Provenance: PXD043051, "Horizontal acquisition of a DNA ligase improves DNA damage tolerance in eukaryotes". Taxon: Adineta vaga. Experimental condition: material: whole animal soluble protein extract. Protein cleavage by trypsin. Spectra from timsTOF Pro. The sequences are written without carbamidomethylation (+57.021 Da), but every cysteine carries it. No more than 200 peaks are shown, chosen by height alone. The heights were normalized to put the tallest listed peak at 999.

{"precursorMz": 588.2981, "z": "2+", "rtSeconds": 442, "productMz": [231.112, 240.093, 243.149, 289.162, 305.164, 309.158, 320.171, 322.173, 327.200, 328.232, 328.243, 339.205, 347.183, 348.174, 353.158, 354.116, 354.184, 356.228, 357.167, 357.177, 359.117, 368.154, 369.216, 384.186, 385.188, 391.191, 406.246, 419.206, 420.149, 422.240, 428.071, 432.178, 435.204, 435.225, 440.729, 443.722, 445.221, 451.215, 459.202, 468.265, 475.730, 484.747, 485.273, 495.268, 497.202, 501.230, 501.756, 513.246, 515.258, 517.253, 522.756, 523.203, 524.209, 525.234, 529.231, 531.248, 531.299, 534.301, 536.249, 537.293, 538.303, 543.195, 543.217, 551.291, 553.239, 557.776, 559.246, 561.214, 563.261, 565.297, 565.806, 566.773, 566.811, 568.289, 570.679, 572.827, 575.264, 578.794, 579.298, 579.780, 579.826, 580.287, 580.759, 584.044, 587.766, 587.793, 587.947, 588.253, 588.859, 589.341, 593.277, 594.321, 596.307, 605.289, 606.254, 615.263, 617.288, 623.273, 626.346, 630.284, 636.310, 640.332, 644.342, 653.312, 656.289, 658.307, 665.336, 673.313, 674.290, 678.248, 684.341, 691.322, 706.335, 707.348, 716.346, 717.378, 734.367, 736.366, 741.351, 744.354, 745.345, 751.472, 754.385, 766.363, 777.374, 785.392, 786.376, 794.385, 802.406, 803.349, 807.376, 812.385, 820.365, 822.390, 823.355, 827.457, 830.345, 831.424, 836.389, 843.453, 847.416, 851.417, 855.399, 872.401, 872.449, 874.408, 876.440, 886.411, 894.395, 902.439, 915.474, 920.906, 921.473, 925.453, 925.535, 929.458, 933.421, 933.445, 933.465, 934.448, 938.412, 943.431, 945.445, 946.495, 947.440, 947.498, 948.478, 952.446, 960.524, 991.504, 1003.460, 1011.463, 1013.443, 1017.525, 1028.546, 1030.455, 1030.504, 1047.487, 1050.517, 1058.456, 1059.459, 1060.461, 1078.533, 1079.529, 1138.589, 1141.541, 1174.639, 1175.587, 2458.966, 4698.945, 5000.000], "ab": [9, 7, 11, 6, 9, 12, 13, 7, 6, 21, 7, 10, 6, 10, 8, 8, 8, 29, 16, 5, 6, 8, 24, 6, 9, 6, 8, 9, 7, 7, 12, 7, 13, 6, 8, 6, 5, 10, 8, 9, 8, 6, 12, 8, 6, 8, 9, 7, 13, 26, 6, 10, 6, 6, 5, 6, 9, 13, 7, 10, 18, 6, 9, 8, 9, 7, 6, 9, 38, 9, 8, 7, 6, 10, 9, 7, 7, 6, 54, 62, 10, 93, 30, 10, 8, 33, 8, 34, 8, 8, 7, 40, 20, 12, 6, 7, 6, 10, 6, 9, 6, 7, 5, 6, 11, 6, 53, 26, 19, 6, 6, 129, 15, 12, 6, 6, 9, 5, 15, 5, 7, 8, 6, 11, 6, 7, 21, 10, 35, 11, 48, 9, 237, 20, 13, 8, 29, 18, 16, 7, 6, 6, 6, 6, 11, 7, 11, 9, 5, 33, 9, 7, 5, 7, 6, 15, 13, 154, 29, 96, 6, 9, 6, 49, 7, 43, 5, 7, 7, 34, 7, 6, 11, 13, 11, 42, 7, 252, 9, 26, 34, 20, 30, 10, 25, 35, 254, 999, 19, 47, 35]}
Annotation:
y3 435.204
y4 563.261
y5 691.322
y6 820.365
y7 933.445
y8 1047.487
b2 243.149
b3 356.228
b4 485.273
y5-18 673.313
y5-17 674.290
y6-17 803.349
y8-17 1030.455
b3-17 339.205
b5-17 596.307
b7-17 855.399
a3 328.232
parent-18(2+) 579.298
parent-17(2+) 579.780
parent 1175.587
int NIE 357.177
y7 iso1 934.448
Peptide call: KNIEQQMER, 0.99
PTMs: none | Formula: C47H82N16O17S | Error: +4.4 ppm | Intensity explained: 49% | Backbone bonds with an ion: 6 of 8 | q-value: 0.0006 | Precursor neutral mass: 1174.582 Da | Order not fixed by the main ion series: M7-R9